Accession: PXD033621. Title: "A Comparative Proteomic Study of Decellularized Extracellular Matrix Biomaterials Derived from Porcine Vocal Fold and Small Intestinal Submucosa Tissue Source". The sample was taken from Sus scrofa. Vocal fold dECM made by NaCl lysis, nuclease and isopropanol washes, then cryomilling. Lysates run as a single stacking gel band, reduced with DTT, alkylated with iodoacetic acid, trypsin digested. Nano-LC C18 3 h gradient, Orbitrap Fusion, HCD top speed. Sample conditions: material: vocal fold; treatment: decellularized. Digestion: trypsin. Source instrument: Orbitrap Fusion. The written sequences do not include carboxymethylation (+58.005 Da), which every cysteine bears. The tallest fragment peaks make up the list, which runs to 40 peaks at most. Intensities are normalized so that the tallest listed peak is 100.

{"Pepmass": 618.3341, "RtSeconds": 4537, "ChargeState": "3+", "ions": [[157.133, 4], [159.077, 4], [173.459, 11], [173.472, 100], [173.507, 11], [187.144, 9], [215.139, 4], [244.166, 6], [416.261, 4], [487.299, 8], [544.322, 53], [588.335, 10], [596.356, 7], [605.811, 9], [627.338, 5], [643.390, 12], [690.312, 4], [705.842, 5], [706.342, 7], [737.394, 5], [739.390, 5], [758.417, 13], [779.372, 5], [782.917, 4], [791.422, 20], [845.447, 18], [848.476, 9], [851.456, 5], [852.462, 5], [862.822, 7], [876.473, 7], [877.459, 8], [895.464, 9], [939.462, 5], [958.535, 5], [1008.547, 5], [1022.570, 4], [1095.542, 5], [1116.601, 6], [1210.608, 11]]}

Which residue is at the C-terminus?
Arginine (R).

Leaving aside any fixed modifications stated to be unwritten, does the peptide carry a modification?
No, there is none to report.

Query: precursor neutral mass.
From (m/z − 1.00728) × 3 we get 1851.980 Da.

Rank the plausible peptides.
TGLSQLHSALSDVGAIQR (99%)

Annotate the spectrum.
159.077 b2, 244.166 a3, 416.261 y3, 487.299 y4, 544.322 y5, 605.811 b12++, 627.338 y12++, 643.390 y6, 737.394 b7, 739.390 y14-NH3++, 758.417 y7, 782.917 y15-NH3++, 791.422 y15++, 845.447 y8, 876.473 y17++, 877.459 b9-H2O, 895.464 b9, 958.535 y9, 1008.547 b10, 1116.601 y11, 1210.608 b12